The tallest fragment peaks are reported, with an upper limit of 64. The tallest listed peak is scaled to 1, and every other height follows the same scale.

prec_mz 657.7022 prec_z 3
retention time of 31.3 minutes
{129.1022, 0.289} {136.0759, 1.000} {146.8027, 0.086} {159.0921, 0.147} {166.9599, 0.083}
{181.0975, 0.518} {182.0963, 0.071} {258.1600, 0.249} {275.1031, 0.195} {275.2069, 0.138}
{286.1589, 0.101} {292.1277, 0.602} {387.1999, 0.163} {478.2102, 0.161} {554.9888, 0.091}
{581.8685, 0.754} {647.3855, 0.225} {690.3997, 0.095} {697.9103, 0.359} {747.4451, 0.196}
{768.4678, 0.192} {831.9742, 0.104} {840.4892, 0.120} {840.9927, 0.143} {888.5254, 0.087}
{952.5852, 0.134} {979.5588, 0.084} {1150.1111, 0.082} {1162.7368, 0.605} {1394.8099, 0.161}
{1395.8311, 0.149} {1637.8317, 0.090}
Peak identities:
| m/z | ion |
|---|---|
| 275.2069 | y2 +KK |
| 768.4678 | y7 |
| 952.5852 | y9 +AL |
| 1162.7368 | y11 +PL |
| 581.8685 | y11++ |
| 647.3855 | y12++ +M |
| 1394.8099 | y13 +T |
| 697.9103 | y13++ |
| 747.4451 | y14++ +V |
| 840.4892 | y15++ +W |
| 292.1277 | b2 +YQ |
| 478.2102 | b3 +W |
| 129.1022 | y1-H2O |
| 831.9742 | y15-NH3++ |
| 275.1031 | b2-NH3 |
| 387.1999 | int. WVT |
| 136.0759 | immonium Y |
| 159.0921 | immonium W |
| 840.9927 | y15++ M+1 |
Proposed sequence: YQWVTMPLALHGTVVKK
Confidence: firm
Modified residues: none
Calculated mass: 1970.0812 Da
From protein: M18 family aminopeptidase (CPZ25_005430, A0A4P9C837)
Position in protein: 148-164
Neutral mass: 1970.085 Da
Stretches of unproven order: Y1-Q2, P7-L8, A9-L10, H11-V15

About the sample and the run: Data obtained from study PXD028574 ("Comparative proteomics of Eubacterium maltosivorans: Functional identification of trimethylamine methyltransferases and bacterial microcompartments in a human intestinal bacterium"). Sample: Eubacterium maltosivorans. Sample conditions: material: cells; medium: basal medium with 2.5 g/L peptone and 2.5 g/L yeast extract; time: late exponential phase. Enzyme used for proteolysis: trypsin. Run on Orbitrap Exploris 480, fragmented with HCD.